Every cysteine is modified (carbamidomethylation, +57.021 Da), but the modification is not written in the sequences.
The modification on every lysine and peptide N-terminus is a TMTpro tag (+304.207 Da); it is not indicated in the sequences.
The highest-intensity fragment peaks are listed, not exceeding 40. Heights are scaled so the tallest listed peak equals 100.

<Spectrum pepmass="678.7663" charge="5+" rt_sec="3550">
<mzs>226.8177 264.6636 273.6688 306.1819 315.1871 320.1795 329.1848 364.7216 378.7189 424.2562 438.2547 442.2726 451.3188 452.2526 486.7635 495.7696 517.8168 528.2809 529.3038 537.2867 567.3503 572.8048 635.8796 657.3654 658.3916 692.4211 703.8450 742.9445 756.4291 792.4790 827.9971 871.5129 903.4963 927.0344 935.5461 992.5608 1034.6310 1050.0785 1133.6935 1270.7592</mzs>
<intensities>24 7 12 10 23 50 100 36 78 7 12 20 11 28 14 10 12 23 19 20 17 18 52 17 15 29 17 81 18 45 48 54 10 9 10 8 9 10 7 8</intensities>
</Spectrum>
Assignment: HSQVFSTAEDNQSAVTIHVLQGERK
ID confidence: 0.99
Modifications: only the fixed ones
Error: -1.0 ppm
Bonds covered: 18 of 24
Residues the ladder does not order: T7-E9, L20-R24
Annotation: b3-H2O 2+ (320.1795); b3 2+ (329.1848); b4 2+ (378.7189); y8 3+ (424.2562); b1 (442.2726); y1 (451.3188); b5 2+ (452.2526); b6-H2O 2+ (486.7635); b6 2+ (495.7696); y6 2+ (517.8168); b2 (529.3038); b7-H2O 2+ (537.2867); y7 2+ (567.3503); b8-H2O 2+ (572.8048); y8 2+ (635.8796); b3 (657.3654); y9 2+ (692.4211); b10 2+ (703.8450); y10 2+ (742.9445); b4 (756.4291); y11 2+ (792.4790); y12 2+ (827.9971); y13 2+ (871.5129); b5 (903.4963); y14-NH3 2+ (927.0344); y14 2+ (935.5461); y15 2+ (992.5608); y6 (1034.6310); y16 2+ (1050.0785); y7 (1133.6935); y8 (1270.7592)

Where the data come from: Digestion was done with trypsin. Mass spectrometer: Orbitrap Fusion Lumos.